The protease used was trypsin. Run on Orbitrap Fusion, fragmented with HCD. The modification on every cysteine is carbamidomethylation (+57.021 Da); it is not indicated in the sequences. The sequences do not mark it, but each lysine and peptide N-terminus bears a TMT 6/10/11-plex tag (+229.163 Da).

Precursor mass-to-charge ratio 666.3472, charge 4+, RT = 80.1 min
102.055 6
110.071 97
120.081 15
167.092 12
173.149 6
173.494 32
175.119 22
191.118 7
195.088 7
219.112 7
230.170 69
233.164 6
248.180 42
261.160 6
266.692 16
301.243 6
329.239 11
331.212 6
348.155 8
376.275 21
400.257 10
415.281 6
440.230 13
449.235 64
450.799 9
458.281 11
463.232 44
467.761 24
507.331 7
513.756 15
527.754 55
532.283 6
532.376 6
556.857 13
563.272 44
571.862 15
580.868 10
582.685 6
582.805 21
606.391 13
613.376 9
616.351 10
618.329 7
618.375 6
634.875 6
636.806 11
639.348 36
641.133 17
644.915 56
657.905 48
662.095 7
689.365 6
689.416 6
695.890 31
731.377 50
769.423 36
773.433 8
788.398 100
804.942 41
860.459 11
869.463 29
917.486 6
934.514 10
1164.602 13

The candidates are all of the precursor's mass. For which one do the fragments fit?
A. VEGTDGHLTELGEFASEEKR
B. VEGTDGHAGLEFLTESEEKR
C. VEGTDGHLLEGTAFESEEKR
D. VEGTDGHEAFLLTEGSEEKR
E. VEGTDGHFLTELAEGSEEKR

Option D.

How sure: near certain, 99%
Fragment assignments:
  788.398 b6
  110.071 immonium H
  230.170 tag ion
  527.754 b8^2
  731.377 b5
  563.272 b9^2
  463.232 b7^2
  804.942 y12^2
  639.348 y9^2
  769.423 y11^2
  695.890 y10^2
  869.463 y13^2
  467.761 y6^2
  175.119 y1
  582.805 y8^2
  266.692 y2^2
  120.081 immonium F
  1164.602 y8
  167.092 internal GH-28
  636.806 b10^2
  329.239 b1
  860.459 y5-17
  458.281 b2
  934.514 y6
  616.351 b4
  348.155 internal EAF
  773.433 y4-17
  195.088 internal GH
  219.112 internal AF
  191.118 internal AF-28
  662.095 precursor-17^4
  532.376 y2
  301.243 a1
  917.486 y6-17
  233.164 internal FL-28
  102.055 immonium E
  331.212 y3^2
  261.160 internal FL
  532.283 y7^2